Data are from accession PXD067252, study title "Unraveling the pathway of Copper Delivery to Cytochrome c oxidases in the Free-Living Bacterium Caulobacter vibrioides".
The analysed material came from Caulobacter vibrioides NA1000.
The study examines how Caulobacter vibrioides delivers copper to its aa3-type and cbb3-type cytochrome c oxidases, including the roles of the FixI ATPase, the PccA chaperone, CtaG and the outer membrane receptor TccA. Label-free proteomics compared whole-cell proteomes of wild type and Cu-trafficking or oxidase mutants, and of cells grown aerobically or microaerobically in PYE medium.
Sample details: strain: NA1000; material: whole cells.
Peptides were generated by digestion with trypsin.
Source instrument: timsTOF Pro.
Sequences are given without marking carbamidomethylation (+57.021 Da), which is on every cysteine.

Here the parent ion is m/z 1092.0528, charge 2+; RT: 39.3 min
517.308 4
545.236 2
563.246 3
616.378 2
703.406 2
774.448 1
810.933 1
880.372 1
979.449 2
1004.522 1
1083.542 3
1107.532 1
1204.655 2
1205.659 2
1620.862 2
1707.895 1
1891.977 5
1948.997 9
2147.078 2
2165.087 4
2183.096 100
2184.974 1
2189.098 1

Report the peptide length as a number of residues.
Number of residues: 22.

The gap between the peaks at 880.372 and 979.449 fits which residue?
Gap 99.077: valine (V), residue mass 99.068.

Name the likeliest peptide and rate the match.
AYGPSSPYGVLSTEASVGAITR
Confidence: 0.99

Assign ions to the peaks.
517.308 [y5], 616.378 [y6 +V], 703.406 [y7 +S], 774.448 [y8 +A], 1204.655 [y12], 1620.862 [y16], 810.933 [y16^2], 1707.895 [y17 +S], 1891.977 [y19 +PS], 1948.997 [y20 +G], 563.246 [b6], 880.372 [b9 +PYG], 979.449 [b10 +V], 545.236 [b6-18], 1083.542 [prec-17^2], 2183.096 [prec]

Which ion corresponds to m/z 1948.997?
The peak at m/z 1948.997 comes from y20, that is, the last 20 residues (GPSSPYGVLSTEASVGAITR), charge 1+.

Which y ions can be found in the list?
y5, y6, y7, y8, y12, y16, y17, y19 and y20.

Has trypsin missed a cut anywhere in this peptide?
Zero missed sites.

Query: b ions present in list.
b6, b9 and b10.